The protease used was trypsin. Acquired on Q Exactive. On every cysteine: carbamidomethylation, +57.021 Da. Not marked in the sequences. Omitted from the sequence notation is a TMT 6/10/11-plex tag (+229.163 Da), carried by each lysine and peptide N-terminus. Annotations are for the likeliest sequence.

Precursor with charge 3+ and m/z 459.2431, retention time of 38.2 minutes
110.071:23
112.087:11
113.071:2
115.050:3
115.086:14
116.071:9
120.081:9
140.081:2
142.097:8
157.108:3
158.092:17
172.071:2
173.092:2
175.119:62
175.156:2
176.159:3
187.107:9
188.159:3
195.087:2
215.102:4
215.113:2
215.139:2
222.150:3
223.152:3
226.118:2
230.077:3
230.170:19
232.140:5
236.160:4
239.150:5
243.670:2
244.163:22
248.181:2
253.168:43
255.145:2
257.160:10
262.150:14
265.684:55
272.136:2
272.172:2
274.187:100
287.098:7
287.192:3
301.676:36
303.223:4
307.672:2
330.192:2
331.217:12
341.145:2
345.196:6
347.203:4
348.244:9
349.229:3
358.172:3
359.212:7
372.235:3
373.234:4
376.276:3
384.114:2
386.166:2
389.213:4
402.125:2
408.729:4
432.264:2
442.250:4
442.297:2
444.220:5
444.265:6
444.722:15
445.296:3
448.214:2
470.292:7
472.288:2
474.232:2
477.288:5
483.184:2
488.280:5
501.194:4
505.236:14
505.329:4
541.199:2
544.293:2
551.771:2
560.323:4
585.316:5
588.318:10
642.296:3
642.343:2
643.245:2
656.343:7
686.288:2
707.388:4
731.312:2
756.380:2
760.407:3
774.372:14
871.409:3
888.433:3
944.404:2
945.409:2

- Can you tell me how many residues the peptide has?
  The peptide is 11 residues long.

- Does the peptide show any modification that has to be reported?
  Yes. Modification(s): deamidation on N3.

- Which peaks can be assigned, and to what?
  y1 +R at 175.119, y2 +V at 274.187, y3 +D at 389.213, y4 +V at 488.280, y8 at 774.372, b1 +T at 331.217, b2^2 +R at 244.163, b3^2 +N[Deamidated] at 301.676, b7 at 888.433, b7^2 at 444.722, b9^2 +VD at 551.771, y1-18 at 157.108, y1-17 at 158.092, y2-17 at 257.160, b2-17 at 470.292, b3-17 at 585.316, b4-17 at 642.343, b6-17 at 756.380, b7-17 at 871.409, a1 at 303.223, int. GG at 115.050, int. GGG at 172.071, int. DV-28 at 187.107, int. DV at 215.102, int. N[Deamidated]GG at 230.077, int. RN[Deamidated] at 272.136, int. N[Deamidated]GGG at 287.098, imm(R-17) at 112.087, intact tag at 230.170

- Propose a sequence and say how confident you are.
  TRN[Deamidated]GGGDVDVR 99%

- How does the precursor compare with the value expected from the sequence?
  The deviation from the calculated m/z of 459.2424 is +1.5 ppm.

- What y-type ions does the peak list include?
  y1, y2, y3, y4 and y8.

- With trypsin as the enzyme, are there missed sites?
  Missed after R2; count 1.